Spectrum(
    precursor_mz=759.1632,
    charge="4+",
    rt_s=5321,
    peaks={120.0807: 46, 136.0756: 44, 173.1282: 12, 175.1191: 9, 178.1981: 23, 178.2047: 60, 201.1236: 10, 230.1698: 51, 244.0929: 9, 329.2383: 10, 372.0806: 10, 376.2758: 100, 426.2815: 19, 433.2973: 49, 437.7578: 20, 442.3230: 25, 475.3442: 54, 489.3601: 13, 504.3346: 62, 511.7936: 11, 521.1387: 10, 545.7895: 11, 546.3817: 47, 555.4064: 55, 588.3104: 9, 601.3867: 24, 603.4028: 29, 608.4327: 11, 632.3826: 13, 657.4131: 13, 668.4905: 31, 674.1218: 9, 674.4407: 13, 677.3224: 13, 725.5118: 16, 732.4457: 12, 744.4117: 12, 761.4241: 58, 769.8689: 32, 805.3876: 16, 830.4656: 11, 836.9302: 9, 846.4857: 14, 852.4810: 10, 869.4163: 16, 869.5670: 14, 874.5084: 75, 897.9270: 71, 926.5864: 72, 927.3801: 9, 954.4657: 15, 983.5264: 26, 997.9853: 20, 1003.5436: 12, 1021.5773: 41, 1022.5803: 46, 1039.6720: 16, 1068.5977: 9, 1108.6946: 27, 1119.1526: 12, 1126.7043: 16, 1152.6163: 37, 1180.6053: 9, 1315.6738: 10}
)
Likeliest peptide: [+229.1629]-VLILGSGGLSIGQAGEFDYSGSQAVK[+229.1629] and a sodium ion in place of a proton (+21.982 Da), position not fixed by the fragments (probable, 90%)
Protein: Carbamoyl-phosphate synthase [ammonia], mitochondrial (Cps1, Q8C196)
Protein positions: 425-450
Ion assignments: 376.2758: y1, 475.3442: y2, 546.3817: y3, 674.4407: y4, 1068.5977: y8, 769.8689: y12²⁺, 805.3876: y13²⁺, 869.4163: y14²⁺, 897.9270: y15²⁺, 954.4657: y16²⁺, 997.9853: y17²⁺, 329.2383: b1, 442.3230: b2, 555.4064: b3, 668.4905: b4, 725.5118: b5, 869.5670: b7, 926.5864: b8, 1039.6720: b9, 1126.7043: b10, 657.4131: y4-NH3, 1108.6946: b10-H2O, 173.1282: int. LS-CO, 201.1236: int. LS, 120.0807: imm. F, 136.0756: imm. Y, 230.1698: tag ion

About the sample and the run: The sample was prepared from Mus musculus. Study of how liver-specific loss of the biotin ligase Hlcs, which removes all biotin-dependent carboxylation, changes the liver proteome. Livers of 24 h fasted Hlcs floxed mice injected with eGFP (control) or iCre virus were pooled in one TMT 10-plex set and fractionated into 24 fractions. Experimental condition: run type: fraction series; material: liver; genotype: Hlcs floxed; time: 24 h fasted; tmt mix: eGFP-injected control and iCre-injected Hlcs liver knockout; fraction: 12. The proteins underwent trypsin digestion. Tandem mass spectra were obtained on Orbitrap Fusion Lumos by means of HCD fragmentation.